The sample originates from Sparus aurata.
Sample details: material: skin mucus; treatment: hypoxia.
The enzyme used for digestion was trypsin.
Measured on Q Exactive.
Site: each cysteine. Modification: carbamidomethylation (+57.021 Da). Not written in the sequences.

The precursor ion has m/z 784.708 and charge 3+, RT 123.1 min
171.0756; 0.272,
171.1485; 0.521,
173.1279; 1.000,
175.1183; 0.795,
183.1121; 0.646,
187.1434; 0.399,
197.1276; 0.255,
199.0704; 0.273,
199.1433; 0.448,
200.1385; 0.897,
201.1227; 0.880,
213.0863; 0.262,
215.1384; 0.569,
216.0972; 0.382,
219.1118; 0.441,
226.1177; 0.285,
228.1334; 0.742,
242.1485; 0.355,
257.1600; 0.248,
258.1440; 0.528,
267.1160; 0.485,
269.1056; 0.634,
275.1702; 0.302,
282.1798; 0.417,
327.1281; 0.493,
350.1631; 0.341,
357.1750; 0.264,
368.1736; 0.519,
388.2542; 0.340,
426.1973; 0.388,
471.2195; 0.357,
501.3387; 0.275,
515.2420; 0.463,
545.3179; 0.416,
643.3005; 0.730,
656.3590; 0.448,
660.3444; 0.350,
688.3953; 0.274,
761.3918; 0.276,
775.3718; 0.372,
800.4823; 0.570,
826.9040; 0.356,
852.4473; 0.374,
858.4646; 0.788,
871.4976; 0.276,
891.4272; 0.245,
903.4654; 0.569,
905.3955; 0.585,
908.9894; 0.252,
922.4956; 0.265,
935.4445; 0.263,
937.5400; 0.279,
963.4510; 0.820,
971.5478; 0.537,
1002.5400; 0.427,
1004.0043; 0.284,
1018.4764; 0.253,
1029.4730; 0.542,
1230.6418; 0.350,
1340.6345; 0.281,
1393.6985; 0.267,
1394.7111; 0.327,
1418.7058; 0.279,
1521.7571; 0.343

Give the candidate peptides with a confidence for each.
HMVFQFDCTNTLNDQLLQK (0.99)

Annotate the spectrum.
y2-H2O: 257.1600
y2-NH3: 258.1440
b2: 269.1056
y2: 275.1702
b3-H2O: 350.1631
int. DQL: 357.1750
b3: 368.1736
y3: 388.2542
int. LNDQ: 471.2195
y4: 501.3387
b4: 515.2420
b5: 643.3005
y7: 858.4646
b7: 905.3955
y8: 971.5478

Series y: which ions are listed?
y2, y3, y4, y7 and y8.